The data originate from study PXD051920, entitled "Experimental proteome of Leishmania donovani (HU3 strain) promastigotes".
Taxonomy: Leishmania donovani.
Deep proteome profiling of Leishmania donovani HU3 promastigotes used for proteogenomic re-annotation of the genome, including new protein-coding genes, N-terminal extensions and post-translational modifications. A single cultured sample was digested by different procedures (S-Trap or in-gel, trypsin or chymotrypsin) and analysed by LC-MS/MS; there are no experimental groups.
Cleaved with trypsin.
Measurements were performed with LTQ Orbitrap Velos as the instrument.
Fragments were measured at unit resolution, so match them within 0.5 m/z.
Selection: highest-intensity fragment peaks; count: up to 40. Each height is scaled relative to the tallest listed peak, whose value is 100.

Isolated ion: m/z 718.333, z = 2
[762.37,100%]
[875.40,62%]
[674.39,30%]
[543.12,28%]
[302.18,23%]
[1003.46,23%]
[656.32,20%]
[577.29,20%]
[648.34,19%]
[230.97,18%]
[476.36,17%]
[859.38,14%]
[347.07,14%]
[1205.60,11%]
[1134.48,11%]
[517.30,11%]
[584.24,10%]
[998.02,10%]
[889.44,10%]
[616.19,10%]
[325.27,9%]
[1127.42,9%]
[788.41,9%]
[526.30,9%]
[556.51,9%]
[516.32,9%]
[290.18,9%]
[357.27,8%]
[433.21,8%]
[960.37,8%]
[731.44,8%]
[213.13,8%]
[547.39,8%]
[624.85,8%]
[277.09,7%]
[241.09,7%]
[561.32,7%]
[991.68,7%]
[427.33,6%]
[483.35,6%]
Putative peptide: TEAMQINATEGDR 99%
Modified residues: none; Molecular formula: C56H94N18O24S; Backbone bonds with an ion: 10 of 12; Observed mass: 1434.651 Da
Peak labels: [(762.37, "y7"), (875.40, "y8"), (674.39, "b6"), (543.12, "b5-18"), (302.18, "b3"), (1003.46, "y9"), (656.32, "b6-18"), (577.29, "y5"), (648.34, "y6"), (476.36, "y4"), (859.38, "b8"), (347.07, "y3"), (1205.60, "y11"), (1134.48, "y10"), (788.41, "b7"), (290.18, "y2"), (433.21, "b4"), (960.37, "b9"), (213.13, "b2-18"), (561.32, "b5")]